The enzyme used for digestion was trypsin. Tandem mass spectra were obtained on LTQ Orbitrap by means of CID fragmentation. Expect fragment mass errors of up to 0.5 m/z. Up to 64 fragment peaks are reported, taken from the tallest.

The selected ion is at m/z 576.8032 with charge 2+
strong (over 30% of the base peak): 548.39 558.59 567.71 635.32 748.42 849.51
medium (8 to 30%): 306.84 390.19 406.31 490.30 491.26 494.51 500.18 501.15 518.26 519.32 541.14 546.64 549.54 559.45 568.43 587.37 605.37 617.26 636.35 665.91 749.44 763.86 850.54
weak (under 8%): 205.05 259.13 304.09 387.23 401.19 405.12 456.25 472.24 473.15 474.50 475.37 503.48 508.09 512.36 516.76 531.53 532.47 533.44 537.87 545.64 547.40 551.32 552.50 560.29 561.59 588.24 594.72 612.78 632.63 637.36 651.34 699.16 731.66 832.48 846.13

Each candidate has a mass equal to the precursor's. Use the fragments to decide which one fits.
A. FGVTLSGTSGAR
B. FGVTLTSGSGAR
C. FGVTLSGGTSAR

It is A, FGVTLSGTSGAR.

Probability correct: 0.99
Fragment ions: 635.32 = y7, 567.71 = precursor-H2O++, 849.51 = y9, 548.39 = y6, 748.42 = y8, 518.26 = b5, 636.35 = y7 M+1, 490.30 = a5, 587.37 = b6-H2O, 749.44 = y8 M+1, 491.26 = y5, 549.54 = y6 M+1, 519.32 = b5 M+1, 605.37 = b6, 390.19 = y4, 387.23 = b4-H2O, 588.24 = b6-H2O M+1, 205.05 = b2